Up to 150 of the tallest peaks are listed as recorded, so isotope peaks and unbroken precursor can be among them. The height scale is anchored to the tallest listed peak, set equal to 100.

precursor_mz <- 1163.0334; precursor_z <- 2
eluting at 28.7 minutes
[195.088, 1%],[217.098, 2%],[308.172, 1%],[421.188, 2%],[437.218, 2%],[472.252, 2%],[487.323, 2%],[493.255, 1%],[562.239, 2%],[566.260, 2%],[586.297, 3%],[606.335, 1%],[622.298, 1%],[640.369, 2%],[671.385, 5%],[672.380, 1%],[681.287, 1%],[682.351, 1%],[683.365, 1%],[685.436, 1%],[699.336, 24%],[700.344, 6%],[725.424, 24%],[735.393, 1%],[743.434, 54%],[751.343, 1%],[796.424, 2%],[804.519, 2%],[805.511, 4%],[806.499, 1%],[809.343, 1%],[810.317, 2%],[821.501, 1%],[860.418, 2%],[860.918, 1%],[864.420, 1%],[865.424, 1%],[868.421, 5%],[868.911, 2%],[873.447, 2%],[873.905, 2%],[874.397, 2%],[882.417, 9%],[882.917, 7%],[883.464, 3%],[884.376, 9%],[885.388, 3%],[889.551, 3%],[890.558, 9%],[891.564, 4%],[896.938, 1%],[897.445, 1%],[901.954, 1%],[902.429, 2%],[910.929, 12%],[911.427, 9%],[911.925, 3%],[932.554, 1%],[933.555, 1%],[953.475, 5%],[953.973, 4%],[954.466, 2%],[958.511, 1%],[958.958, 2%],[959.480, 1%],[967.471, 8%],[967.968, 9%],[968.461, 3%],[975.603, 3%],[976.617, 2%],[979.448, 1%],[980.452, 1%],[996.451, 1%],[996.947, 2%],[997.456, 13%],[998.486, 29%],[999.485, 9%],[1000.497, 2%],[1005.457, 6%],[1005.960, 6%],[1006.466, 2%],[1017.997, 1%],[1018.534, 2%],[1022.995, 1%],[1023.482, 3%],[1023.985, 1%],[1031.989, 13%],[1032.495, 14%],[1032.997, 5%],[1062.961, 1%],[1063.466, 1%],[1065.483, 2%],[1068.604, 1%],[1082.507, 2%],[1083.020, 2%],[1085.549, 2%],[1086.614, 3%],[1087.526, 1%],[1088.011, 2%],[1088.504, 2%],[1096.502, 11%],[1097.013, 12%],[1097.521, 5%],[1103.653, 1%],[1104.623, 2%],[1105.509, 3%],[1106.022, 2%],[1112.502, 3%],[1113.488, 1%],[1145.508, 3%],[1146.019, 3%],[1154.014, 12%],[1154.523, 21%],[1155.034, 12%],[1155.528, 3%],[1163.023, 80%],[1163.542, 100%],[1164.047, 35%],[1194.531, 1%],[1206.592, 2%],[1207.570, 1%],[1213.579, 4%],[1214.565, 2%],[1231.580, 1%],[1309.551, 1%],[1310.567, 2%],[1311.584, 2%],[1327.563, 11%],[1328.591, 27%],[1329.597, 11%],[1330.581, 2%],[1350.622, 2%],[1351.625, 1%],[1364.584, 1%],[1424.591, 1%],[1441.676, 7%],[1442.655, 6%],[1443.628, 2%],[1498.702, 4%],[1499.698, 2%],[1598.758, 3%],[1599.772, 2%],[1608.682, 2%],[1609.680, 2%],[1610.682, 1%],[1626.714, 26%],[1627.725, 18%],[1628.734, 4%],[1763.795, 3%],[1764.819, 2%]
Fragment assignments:
- y5, 562.239
- y8, 884.376
- y9, 997.456
- y10, 1112.502
- y12, 1327.563
- y13, 1442.655
- y18^2, 1005.457
- y19^2, 1062.961
- b4, 472.252
- b5, 586.297
- b7, 796.424
- b8, 883.464
- b9, 998.486
- b10, 1085.549
- b11, 1213.579
- b12, 1328.591
- b13, 1441.676
- b14, 1498.702
- b15, 1626.714
- b16, 1763.795
- b16^2, 882.417
- b17^2, 910.929
- b18^2, 967.471
- b19^2, 1031.989
- b20^2, 1096.502
- y6-H2O, 681.287
- y7-H2O, 809.343
- y7-NH3, 810.317
- y9-H2O, 979.448
- y12-H2O, 1309.551
- y13-H2O, 1424.591
- y15-H2O, 1608.682
- y15-NH3, 1609.680
- y18-H2O^2, 996.451
- y18-NH3^2, 996.947
- b6-NH3, 682.351
- b9-H2O, 980.452
- b12-H2O, 1310.567
- b16-H2O^2, 873.447
- b16-NH3^2, 873.905
- b17-H2O^2, 901.954
- b17-NH3^2, 902.429
- b18-NH3^2, 958.958
- b19-H2O^2, 1022.995
- b19-NH3^2, 1023.482
- b20-H2O^2, 1087.526
- b20-NH3^2, 1088.011
- a15, 1598.758
- precursor-H2O^2, 1154.014
- precursor-NH3^2, 1154.523
- precursor^2, 1163.023
- HG internal, 195.088
- HGL internal, 308.172
- HGLE internal, 437.218
- b16-NH3^2+i, 874.397
- b16^2+i, 882.917
- y8+i, 885.388
- b17^2+i, 911.427
- b17^2+2i, 911.925
- b18^2+i, 967.968
- b18^2+2i, 968.461
- b9+i, 999.485
- b9+2i, 1000.497
- y18^2+i, 1005.960
- y18^2+2i, 1006.466
- b19-NH3^2+i, 1023.985
- b19^2+i, 1032.495
- b19^2+2i, 1032.997
- y19^2+i, 1063.466
- b20-NH3^2+i, 1088.504
- b20^2+i, 1097.013
- b20^2+2i, 1097.521
- y10+i, 1113.488
- precursor-NH3^2+i, 1155.034
- precursor-NH3^2+2i, 1155.528
- precursor^2+i, 1163.542
- precursor^2+2i, 1164.047
- b11+i, 1214.565
- b12-H2O+i, 1311.584
- b12+i, 1329.597
- b12+2i, 1330.581
- b14+i, 1499.698
- a15+i, 1599.772
- y15-NH3+i, 1610.682
- b15+i, 1627.725
- b15+2i, 1628.734
- b16+i, 1764.819
Best candidate: SLDRNLPSDSQDLGQHGLEED
Est. probability: 99%
Next best: none close
Formula: C94H149N29O40 | Monoisotopic mass: 2324.0517 Da | Mass error: +0.3 ppm | Explained intensity: 74% | Bond coverage: 18 of 20 | Taxon: Homo sapiens | Observed mass: 2324.052 Da

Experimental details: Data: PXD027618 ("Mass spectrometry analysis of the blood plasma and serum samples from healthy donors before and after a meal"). Sampled organism(s): Homo sapiens. Sample conditions: material: blood serum; clinical group: healthy; extract: endogenous peptides (below 10 kDa ultrafiltrate, C18 desalted). Proteolytic digestion was not part of the sample preparation. MS instrument: Q Exactive HF.